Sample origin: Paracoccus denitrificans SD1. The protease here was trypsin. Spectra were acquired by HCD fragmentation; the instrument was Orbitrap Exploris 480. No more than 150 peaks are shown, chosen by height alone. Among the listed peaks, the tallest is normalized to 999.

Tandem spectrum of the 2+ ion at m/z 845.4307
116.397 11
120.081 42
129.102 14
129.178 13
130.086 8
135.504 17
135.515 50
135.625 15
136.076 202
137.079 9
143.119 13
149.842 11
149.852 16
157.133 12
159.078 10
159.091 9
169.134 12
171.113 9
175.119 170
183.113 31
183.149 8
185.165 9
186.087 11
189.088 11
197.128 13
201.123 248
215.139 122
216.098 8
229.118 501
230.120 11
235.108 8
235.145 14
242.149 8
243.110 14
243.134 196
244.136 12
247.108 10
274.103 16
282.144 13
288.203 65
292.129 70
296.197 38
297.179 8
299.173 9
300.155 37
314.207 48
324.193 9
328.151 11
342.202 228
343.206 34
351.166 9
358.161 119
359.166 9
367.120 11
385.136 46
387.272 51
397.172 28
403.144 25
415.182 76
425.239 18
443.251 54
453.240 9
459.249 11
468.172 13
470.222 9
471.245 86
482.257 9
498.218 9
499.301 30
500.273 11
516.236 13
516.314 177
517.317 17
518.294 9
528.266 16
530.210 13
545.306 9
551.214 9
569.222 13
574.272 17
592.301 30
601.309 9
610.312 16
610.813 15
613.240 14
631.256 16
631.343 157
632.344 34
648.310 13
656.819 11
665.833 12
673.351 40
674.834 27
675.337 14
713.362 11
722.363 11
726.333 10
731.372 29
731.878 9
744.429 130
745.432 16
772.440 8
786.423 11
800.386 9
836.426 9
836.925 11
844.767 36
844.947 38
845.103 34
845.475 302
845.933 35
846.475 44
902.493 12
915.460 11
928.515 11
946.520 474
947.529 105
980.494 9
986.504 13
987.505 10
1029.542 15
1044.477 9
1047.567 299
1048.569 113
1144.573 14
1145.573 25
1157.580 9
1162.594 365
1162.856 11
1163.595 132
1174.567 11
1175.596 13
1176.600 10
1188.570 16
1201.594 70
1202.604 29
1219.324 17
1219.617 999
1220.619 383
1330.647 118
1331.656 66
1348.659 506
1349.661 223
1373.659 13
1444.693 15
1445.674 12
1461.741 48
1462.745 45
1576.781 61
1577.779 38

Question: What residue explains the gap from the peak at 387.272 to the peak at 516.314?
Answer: Subtraction gives 129.042, which matches the residue mass of glutamate (E) (129.043).

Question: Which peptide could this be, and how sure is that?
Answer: {"IDIEGN(+0.98)TTTLDEVIR": "very strong, 99%"}

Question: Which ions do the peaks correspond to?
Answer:
175.119,y1
197.128,TL-H2O internal
201.123,a2
215.139,TL internal
229.118,b2
230.120,b2 13C
243.134,IE internal
244.136,IE internal 13C
274.103,GN(+0.98)T internal
282.144,IEG-H2O internal
288.203,y2
300.155,IEG internal
314.207,a3
324.193,b3-H2O
342.202,b3
343.206,b3 13C
358.161,DIE internal
359.166,DIE internal 13C
387.272,y3
403.144,EGN(+0.98)T internal
415.182,DIEG internal
443.251,a4
471.245,b4
500.273,a5
516.314,y4
517.317,y4 13C
528.266,b5
601.309,y11-H2O++
610.312,y11++
610.813,y11++ 13C
631.343,y5
632.344,y5 13C
665.833,y12-H2O++
674.834,y12++
675.337,y12++ 13C
726.333,b7-H2O
731.372,y13++
731.878,y13++ 13C
744.429,y6
745.432,y6 13C
836.426,p-H2O++
836.925,p-NH3++
928.515,y8-H2O
946.520,y8
947.529,y8 13C
1047.567,y9
1048.569,y9 13C
1145.573,y10-NH3
1162.594,y10
1163.595,y10 13C
1219.617,y11
1220.619,y11 13C
1330.647,y12-H2O
1331.656,y12-H2O 13C
1348.659,y12
1349.661,y12 13C
1461.741,y13
1462.745,y13 13C
1576.781,y14
1577.779,y14 13C

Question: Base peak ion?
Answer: Peak m/z 1219.617 -> y11: the last 11 residues (GNTTTLDEVIR), charge 1+.